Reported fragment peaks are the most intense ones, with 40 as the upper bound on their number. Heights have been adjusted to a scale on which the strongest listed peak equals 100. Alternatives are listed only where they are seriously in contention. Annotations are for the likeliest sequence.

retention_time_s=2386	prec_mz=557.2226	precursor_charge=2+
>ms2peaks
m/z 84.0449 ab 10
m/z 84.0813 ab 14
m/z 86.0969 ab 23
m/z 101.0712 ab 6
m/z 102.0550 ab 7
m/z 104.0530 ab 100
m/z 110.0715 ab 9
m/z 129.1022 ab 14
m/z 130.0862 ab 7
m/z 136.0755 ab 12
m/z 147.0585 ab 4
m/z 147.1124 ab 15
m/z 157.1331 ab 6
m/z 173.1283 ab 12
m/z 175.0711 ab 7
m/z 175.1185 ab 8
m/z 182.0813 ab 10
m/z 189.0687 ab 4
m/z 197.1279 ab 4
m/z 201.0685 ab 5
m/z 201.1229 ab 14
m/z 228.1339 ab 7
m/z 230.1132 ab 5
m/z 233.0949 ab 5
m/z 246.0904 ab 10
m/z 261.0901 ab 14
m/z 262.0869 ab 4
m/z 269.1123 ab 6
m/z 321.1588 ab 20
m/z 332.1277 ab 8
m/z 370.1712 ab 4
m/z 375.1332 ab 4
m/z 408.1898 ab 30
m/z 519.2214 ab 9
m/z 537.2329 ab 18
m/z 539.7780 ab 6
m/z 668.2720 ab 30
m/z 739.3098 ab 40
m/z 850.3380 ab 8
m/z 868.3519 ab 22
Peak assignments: {"147.1124": "y1 +K", "321.1588": "y2 +C(pam)", "408.1898": "y3 +S", "537.2329": "y4 +E", "668.2720": "y5 +M", "739.3098": "y6 +A", "868.3519": "y7 +E", "246.0904": "b3 +GGM", "375.1332": "b4 +E", "129.1022": "y1-H2O", "130.0862": "y1-NH3", "519.2214": "y4-H2O", "850.3380": "y7-H2O", "189.0687": "internal GM", "233.0949": "internal ME-CO", "261.0901": "internal ME", "262.0869": "internal SC(pam)", "332.1277": "internal MEA", "84.0449": "E-H2O immonium", "84.0813": "K-NH3 immonium", "102.0550": "E immonium", "104.0530": "M immonium"}
Best match: GGMEAMESC(pam)K
Posterior probability: 90%
Competing matches: none in contention
Calculated monoisotopic mass: 1112.4301 Da
Intensity explained: 73%
Bond coverage: 7 of 9
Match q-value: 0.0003
From protein: RNA N(6)-adenosine-methyltransferase METTL16 (Mettl16, Q9CQG2)

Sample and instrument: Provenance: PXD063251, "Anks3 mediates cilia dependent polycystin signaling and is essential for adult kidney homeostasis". The sample was taken from Mus musculus. Conditions of this sample: strain: Pkd1 flox/flox; Pax8rtTA; TetOCre; material: primary kidney cell culture; extract: anti-Anks3 immunoprecipitate, 75 kDa gel band. Protein digestion was performed with trypsin. Source instrument: Q Exactive Plus.